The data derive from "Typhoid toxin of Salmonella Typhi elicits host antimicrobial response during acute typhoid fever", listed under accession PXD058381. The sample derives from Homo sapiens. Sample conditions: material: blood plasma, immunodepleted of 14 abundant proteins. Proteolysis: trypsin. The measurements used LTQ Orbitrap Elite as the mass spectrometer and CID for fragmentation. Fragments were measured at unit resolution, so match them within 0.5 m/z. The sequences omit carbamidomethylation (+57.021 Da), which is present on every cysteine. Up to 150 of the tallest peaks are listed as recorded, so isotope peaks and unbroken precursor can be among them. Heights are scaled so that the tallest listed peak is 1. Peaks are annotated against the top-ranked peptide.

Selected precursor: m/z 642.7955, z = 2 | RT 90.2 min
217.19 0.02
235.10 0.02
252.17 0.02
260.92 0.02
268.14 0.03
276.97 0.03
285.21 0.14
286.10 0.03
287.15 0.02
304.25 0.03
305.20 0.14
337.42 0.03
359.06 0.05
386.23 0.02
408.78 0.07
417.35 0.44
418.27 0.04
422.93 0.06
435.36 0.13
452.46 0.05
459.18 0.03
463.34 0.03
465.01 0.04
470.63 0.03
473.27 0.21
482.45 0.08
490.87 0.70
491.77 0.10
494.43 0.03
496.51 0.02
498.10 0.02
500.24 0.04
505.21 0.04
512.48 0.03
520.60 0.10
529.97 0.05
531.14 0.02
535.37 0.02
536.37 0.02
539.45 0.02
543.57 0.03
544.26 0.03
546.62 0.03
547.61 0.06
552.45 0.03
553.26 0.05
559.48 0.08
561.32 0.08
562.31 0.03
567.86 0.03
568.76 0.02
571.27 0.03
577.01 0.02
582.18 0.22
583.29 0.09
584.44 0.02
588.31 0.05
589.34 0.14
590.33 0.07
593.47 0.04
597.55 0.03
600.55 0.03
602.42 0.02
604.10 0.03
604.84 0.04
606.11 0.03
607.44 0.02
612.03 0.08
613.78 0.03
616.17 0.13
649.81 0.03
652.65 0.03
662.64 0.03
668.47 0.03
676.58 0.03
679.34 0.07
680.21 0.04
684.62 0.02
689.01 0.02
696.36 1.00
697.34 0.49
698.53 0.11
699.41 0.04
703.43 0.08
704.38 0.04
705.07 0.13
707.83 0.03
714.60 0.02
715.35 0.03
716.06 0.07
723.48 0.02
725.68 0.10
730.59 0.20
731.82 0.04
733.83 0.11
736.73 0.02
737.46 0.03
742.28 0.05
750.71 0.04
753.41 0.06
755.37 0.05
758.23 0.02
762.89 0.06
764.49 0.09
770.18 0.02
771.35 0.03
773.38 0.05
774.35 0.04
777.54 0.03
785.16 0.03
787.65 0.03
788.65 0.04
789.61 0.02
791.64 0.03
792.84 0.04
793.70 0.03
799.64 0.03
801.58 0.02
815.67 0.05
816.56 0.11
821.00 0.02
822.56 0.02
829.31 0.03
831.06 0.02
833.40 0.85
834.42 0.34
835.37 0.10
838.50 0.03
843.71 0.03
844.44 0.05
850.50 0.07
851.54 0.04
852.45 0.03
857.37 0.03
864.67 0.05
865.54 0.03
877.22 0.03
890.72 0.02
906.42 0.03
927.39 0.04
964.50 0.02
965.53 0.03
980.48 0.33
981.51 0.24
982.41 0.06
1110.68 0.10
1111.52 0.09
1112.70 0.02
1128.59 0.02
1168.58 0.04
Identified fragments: 304.25 -> y2, 435.36 -> y3, 582.18 -> y4, 696.36 -> y5, 833.40 -> y6, 417.35 -> y6^2, 980.48 -> y7, 490.87 -> y7^2, 305.20 -> b2, 589.34 -> b4, 703.43 -> b5, 850.50 -> b6, 981.51 -> b7, 679.34 -> y5-NH3, 571.27 -> b4-H2O, 583.29 -> y4 M+1, 590.33 -> b4 M+1, 680.21 -> y5-NH3 M+1, 697.34 -> y5 M+1, 704.38 -> b5 M+1, 834.42 -> y6 M+1, 851.54 -> b6 M+1, 982.41 -> b7 M+1
Possible identities:
  (fo)-YIFHNFMER 0.85
Modified residues: formylation on the N-terminus | Chemical formula: C60H81N15O15S | Monoisotopic mass: 1283.5757 Da | Mass error: +0.6 ppm | Matched intensity: 50% | Neutral mass: 1283.576 Da